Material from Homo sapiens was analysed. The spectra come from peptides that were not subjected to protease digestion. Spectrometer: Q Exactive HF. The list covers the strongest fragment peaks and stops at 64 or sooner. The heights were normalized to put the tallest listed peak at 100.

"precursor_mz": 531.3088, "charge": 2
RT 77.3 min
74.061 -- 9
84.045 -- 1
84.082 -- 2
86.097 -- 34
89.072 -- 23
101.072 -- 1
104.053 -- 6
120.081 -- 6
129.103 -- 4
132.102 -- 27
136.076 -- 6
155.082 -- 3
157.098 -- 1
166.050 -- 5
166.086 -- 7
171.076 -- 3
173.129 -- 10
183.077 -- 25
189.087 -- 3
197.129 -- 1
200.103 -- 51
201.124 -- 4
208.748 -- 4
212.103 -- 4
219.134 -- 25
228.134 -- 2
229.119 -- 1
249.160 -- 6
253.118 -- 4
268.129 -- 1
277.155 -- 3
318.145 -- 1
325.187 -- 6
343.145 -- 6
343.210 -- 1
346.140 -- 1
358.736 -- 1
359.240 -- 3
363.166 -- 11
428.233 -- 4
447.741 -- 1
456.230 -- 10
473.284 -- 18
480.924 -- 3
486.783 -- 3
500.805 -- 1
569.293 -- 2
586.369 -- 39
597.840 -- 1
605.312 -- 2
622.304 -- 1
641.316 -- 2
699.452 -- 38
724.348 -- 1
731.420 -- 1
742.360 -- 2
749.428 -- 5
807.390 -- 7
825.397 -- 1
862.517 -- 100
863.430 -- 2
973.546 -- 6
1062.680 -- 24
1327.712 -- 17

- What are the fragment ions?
  y1 at 132.102, y3 at 359.240, y4 at 473.284, y5 at 586.369, y6 at 699.452, y7 at 862.517, b2 at 200.103, b3 at 363.166, y8-NH3 at 973.546, b2-NH3 at 183.077, b3-NH3 at 346.140, internal IN at 228.134, internal YL-CO at 249.160, internal YL at 277.155, Q-NH3 immonium at 84.045, L/I immonium at 86.097, Q immonium at 101.072, Y immonium at 136.076

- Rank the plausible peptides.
  AQYLINARL, high

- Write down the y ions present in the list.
  y1, y3, y4, y5, y6 and y7.